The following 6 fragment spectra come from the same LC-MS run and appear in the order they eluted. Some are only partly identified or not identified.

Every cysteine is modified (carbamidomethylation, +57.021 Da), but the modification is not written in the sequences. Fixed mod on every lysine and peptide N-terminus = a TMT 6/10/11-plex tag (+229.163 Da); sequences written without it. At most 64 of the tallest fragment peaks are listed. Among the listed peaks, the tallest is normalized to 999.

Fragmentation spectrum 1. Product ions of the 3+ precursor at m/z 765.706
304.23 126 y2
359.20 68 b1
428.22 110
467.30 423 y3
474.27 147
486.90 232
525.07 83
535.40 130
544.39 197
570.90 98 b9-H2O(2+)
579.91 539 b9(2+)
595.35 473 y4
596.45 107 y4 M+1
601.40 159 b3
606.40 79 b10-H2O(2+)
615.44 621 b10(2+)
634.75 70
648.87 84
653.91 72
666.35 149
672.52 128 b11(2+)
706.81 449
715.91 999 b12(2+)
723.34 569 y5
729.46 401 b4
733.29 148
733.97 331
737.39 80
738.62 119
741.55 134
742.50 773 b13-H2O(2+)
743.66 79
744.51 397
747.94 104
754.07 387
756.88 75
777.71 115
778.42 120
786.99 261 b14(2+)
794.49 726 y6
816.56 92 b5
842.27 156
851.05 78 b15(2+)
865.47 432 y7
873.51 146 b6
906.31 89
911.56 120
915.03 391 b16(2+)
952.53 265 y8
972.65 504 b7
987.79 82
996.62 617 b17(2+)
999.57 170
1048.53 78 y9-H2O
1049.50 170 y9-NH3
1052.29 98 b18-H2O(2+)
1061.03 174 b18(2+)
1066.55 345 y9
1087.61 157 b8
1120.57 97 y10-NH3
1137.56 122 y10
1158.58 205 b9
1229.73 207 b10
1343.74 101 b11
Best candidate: EELQSGVDAANSAAQQYQ(+0.98)R, probability 0.98
Monoisotopic mass: 2294.0978 Da | Neutral mass: 2294.096 Da | Residues whose order the peaks leave open: E2-L3

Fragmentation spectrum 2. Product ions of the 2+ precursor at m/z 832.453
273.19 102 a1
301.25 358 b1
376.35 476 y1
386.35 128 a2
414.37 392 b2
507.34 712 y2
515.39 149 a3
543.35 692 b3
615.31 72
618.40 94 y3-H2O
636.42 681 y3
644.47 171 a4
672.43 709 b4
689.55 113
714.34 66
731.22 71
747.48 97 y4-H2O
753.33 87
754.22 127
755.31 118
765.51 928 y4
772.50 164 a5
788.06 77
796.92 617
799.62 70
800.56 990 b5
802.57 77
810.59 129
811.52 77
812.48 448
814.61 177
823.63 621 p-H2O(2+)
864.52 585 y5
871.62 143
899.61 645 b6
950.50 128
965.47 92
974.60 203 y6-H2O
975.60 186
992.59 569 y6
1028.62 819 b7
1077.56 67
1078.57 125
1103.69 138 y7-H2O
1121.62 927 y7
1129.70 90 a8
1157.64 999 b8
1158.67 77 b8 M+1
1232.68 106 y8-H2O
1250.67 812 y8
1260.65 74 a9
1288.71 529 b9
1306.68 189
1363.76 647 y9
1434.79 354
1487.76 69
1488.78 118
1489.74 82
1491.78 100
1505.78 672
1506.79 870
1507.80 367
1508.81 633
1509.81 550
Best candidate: ALEQ(+0.98)QVEEMK, probability 0.99
Monoisotopic mass: 1662.8904 Da | Neutral mass: 1662.891 Da | Residues whose order the peaks leave open: none

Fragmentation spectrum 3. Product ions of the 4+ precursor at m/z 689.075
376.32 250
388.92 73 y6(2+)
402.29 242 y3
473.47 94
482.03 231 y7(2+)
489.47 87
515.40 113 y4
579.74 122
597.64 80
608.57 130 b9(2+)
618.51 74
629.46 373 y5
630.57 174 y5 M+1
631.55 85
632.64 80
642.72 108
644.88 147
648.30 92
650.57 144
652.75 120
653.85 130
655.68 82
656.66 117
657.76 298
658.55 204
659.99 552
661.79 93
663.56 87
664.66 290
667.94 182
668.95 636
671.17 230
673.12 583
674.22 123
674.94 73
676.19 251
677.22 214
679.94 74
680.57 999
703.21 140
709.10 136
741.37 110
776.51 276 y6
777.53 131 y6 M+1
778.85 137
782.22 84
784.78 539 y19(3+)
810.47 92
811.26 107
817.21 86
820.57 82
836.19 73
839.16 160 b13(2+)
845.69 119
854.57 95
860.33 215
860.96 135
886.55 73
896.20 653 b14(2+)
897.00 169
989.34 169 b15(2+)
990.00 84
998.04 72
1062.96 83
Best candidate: NGETYNGHLVSCDNWM(+15.99)NINLR selected as M+1, probability 0.50 / N(+0.98)GETYNGHLVSCDNWM(+15.99)NINLR, probability 0.35 / NGETYN(+0.98)GHLVSCDNWM(+15.99)NINLR, probability 0.10
The extra dalton could be deamidation or an isotope peak.
Neutral mass: 2752.271 Da (M+1 peak)

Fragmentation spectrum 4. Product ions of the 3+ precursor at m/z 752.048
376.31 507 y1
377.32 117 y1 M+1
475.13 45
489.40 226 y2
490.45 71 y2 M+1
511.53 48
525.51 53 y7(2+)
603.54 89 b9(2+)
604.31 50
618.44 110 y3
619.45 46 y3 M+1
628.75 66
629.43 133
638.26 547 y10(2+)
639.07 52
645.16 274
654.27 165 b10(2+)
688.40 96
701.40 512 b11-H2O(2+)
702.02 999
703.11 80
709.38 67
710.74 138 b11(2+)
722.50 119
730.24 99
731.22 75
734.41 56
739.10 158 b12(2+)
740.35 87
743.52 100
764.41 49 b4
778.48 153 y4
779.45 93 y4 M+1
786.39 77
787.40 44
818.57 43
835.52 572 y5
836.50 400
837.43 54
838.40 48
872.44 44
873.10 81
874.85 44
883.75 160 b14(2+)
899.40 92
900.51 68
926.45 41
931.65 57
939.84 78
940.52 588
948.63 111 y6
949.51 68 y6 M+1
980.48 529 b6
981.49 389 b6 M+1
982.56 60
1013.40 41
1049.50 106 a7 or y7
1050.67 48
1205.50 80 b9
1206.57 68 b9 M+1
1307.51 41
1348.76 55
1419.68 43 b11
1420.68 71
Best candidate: CTLCSQ(+0.98)PGATIGCEIK, probability 0.95
Monoisotopic mass: 2253.1209 Da | Neutral mass: 2253.122 Da | Residues whose order the peaks leave open: C1-C4, S5-Q6, P7-A9

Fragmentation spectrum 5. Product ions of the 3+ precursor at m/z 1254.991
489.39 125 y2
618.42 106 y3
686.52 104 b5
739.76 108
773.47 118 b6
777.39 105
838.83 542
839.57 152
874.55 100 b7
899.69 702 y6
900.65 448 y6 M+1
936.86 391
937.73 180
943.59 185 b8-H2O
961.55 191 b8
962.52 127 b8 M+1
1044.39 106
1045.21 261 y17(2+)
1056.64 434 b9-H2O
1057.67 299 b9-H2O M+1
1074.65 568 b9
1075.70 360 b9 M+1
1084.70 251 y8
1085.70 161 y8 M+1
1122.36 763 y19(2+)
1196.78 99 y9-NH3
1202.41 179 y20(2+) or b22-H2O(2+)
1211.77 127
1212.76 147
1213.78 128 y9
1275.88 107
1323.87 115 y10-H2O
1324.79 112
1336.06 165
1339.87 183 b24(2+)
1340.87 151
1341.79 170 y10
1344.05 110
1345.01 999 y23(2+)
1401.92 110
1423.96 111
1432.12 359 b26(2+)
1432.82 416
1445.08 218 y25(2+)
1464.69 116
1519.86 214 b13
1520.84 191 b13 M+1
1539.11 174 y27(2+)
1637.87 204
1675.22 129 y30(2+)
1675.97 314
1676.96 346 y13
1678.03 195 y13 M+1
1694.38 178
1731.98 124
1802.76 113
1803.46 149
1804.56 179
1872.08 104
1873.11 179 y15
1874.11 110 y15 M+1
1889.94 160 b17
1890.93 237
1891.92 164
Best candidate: ALNSASTSLPTSCPGSEPVPTHQQ(+0.98)GQPALELK selected as M+1, probability 0.40 / ALNSASTSLPTSCPGSEPVPTHQ(+0.98)QGQPALELK selected as M+1, probability 0.30 / ALNSASTSLPTSCPGSEPVPTHQQGQ(+0.98)PALELK selected as M+1, probability 0.20
Neutral mass: 3761.951 Da (M+1 peak)

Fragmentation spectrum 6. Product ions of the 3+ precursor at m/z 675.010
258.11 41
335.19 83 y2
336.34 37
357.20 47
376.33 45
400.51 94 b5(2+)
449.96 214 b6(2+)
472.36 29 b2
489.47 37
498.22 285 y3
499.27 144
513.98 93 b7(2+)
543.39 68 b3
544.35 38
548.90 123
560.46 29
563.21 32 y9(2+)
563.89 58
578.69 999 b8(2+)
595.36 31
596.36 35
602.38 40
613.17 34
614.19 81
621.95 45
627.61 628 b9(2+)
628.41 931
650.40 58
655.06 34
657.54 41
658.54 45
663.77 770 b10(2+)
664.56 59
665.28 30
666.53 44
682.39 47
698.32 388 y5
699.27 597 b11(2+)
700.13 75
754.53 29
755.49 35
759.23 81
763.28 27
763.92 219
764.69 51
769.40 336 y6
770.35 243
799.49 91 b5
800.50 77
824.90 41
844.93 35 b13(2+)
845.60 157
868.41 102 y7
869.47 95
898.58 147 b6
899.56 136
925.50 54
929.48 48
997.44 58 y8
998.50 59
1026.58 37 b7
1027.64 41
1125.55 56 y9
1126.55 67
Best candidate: ELAQQVQQ(+0.98)VAAEYCR, probability 0.85
Monoisotopic mass: 2022.0043 Da | Neutral mass: 2022.008 Da | Residues whose order the peaks leave open: E1-L2, C14-R15

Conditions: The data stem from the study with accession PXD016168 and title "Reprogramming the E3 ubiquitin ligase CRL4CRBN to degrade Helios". Biological source: Homo sapiens. The digestion used trypsin. Mass spectrometer: Orbitrap Fusion Lumos. Fragmentation method: CID. Low-resolution MS/MS; allow 0.5 m/z on fragment masses.